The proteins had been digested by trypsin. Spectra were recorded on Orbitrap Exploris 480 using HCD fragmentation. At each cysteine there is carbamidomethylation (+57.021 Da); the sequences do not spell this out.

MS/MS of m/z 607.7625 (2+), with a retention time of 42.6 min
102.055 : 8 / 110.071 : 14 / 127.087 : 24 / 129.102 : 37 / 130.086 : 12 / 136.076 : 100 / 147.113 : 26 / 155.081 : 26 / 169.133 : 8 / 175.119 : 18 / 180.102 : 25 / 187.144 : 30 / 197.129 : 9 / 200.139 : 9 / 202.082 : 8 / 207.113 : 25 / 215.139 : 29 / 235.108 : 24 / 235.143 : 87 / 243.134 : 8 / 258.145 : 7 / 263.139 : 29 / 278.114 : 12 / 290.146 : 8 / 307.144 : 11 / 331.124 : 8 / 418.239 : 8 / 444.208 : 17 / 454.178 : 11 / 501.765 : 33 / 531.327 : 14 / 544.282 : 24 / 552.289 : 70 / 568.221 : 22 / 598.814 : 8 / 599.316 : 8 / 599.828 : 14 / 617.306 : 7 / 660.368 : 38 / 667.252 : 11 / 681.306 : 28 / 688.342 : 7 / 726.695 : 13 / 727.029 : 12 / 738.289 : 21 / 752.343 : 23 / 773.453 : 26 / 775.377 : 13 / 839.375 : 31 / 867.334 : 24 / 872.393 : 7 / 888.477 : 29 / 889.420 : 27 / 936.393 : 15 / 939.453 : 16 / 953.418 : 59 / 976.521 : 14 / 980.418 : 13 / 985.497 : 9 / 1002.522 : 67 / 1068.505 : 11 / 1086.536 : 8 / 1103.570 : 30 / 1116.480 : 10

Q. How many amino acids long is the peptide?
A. Residue count: 10.

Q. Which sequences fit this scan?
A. AYIEAAECCK (99%)

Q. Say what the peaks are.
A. 102.055 [immonium E] | 129.102 [y1-H2O] | 130.086 [y1-NH3] | 136.076 [immonium Y] | 147.113 [y1] | 207.113 [a2] | 235.108 [b2] | 307.144 [y2] | 667.252 [y5] | 738.289 [y6] | 867.334 [y7] | 980.418 [y8]
Probably co-isolated: VYNSALNM[Oxidation]CK/2 at m/z 608.28, with 263.139 [b2] | 454.178 [y3] | 568.221 [y4] | 681.306 [y5] | 752.343 [y6] | 839.375 [y7] | 953.418 [y8] | 1116.480 [y9]